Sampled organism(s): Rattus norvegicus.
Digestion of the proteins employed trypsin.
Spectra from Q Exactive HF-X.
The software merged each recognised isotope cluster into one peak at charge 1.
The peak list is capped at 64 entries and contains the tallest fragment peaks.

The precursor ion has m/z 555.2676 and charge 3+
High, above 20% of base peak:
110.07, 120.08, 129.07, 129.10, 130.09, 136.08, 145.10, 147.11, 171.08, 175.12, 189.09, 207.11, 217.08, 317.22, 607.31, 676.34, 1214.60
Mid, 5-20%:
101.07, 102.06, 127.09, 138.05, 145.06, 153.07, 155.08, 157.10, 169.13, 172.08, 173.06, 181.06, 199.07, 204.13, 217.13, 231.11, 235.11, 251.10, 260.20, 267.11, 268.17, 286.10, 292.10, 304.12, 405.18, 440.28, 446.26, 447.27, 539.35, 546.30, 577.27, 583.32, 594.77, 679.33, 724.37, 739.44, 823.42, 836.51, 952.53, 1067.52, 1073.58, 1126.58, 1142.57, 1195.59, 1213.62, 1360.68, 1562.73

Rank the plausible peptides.
TDSFSC[Propionamide]NVRHEGLK, probability 0.90

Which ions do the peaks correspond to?
ion	m/z
imm E	102.06
imm H	110.07
imm F	120.08
y1-H2O	129.10
y1-NH3	130.09
y1	147.11
a2	189.09
b2-H2O	199.07
b2	217.08
y2	260.20
b3-H2O	286.10
b3	304.12
y3	317.22
y4	446.26
y5	583.32
y10 2+	607.31
y12 2+	724.37
y8	952.53
y9	1126.58
y10-H2O	1195.59
y10	1213.62
y11	1360.68
y13	1562.73

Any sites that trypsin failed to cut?
It contains 1, located after R9.

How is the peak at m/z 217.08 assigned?
The identity of the m/z 217.08 peak is b2: the first 2 residues (TD), charge 1+.

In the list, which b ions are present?
b2 and b3.

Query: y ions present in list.
y1, y2, y3, y4, y5, y8, y9, y10, y11, y12 and y13.